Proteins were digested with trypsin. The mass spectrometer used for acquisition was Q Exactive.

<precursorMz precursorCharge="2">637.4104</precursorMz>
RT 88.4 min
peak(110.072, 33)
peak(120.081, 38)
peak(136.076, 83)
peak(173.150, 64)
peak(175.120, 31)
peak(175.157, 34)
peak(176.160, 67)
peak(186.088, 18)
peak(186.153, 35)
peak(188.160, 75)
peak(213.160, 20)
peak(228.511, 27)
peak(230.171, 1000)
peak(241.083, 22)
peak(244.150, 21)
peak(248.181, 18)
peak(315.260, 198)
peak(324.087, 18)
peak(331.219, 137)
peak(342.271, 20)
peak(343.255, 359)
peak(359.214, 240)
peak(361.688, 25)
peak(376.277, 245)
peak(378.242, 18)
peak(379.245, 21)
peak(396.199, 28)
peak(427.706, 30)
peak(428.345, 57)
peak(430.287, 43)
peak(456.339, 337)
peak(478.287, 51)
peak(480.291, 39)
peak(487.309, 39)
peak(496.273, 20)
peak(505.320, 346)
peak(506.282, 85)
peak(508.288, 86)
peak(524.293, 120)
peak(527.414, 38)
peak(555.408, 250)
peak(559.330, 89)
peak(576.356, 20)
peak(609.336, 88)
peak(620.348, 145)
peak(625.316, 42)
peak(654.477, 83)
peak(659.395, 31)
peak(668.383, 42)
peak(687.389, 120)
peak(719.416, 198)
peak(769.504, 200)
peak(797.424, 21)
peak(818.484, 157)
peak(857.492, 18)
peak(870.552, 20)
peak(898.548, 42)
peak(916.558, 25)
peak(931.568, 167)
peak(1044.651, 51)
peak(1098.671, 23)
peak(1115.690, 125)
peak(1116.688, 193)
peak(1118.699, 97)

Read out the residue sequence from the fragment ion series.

The uncharged mass of the precursor at m/z 637.4104 (2+) is 1272.806 Da.

y ladder, read from the C-terminal end, beginning with water plus a proton (19.018):
y1 376.277: +357.259 = K(+229.16)
y2 505.320: +129.043 = E
y3 620.348: +115.028 = D
y4 719.416: +99.068 = V
y5 818.484: +99.068 = V
y6 931.568: +113.084 = L/I
From the end of the y ladder to the whole peptide (MH+): 342.25 = L/I with the terminal +229.16

The b series is read from the N-terminus and starts from a proton (1.007):
b1 343.255: +342.248 = L/I with the terminal +229.16
b2 456.339: +113.084 = L/I
b3 555.408: +99.069 = V
b4 654.477: +99.069 = V
b5 769.504: +115.027 = D
b6 898.548: +129.044 = E
The gap from the last b ion to the whole peptide (MH+, less water) is 357.25, which corresponds to K(+229.16)

With a calculated mass of 1272.806 Da, (tmt)-LLVVDEK(tmt) is the matched peptide. The mass differences alone cannot distinguish L from I.

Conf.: 85%
Lower-ranked matches: (tmt)-LIVVDEK(tmt), probability 15%
Assignments for the first candidate: 376.277 [y_1], 505.320 [y_2], 620.348 [y_3], 719.416 [y_4], 818.484 [y_5], 931.568 [y_6], 343.255 [b_1], 456.339 [b_2], 555.408 [b_3], 654.477 [b_4], 769.504 [b_5], 898.548 [b_6], 487.309 [y_2-H2O], 315.260 [a_1], 428.345 [a_2], 527.414 [a_3], 870.552 [a_6], 213.160 [int. LV], 230.171 [cleaved tag]